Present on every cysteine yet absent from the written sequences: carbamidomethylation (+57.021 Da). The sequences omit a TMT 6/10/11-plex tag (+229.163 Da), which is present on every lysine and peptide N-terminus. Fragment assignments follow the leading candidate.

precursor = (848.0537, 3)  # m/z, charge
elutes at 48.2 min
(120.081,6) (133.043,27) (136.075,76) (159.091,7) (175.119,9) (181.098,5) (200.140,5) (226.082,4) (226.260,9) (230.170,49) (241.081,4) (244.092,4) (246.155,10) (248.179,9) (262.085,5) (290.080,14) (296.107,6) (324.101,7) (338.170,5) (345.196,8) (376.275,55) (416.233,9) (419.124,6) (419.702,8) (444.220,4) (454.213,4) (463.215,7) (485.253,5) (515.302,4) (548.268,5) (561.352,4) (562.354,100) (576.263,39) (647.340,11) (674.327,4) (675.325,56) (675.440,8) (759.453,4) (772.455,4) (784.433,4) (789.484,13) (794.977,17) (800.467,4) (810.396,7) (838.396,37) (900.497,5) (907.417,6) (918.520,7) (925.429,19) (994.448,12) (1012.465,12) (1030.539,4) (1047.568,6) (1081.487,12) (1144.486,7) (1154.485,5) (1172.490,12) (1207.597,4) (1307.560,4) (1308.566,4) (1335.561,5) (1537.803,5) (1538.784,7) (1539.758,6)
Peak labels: y1 = 376.28; y2 = 562.35; y3 = 675.44; y4 = 789.48; y5 = 918.52; y6 = 1047.57; y7 = 1207.60; b1 = 345.20; b2 = 416.23; b3 = 576.26; b4 = 675.33; b5 = 838.40; b6 = 925.43; b7 = 1012.47; b8 = 1172.49; b9 = 1335.56; y4-NH3 = 772.46; y6-NH3 = 1030.54; b6-H2O = 907.42; b7-H2O = 994.45; b8-H2O = 1154.49; a3 = 548.27; a4 = 647.34; a5 = 810.40; a9 = 1307.56; internal EN-H2O = 226.08; internal EN = 244.09; internal CE-CO = 262.09; internal CE = 290.08; internal CY-CO = 296.11; internal CY = 324.10; internal CEE = 419.12; imm C(cam) = 133.04; imm Y = 136.08; imm W = 159.09; cleaved tag = 230.17; a9 isotope = 1308.57
Best hit: DACVYSSCYCEENIWK, probability 99%
Chemical formula: C104[13C]8H166N24[15N]2O35S3
Matched intensity: 79%
Cleavages seen: 15 of 15
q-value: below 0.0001
Protein: Protein N-terminal glutamine amidohydrolase (NTAQ1, Q96HA8)
Location: 19-34
Organism: Homo sapiens
Neutral mass: 2541.139 Da
Order taken from the database: none

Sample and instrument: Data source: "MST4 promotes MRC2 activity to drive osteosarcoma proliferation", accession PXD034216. organism=Homo sapiens. Conditions of this sample: strain: SaOS-2; material: osteosarcoma cells; tmt mix: MST4 overexpression and empty vector control, three replicates each. The digesting enzyme was trypsin. The measurements used Orbitrap Fusion as the mass spectrometer and HCD for fragmentation.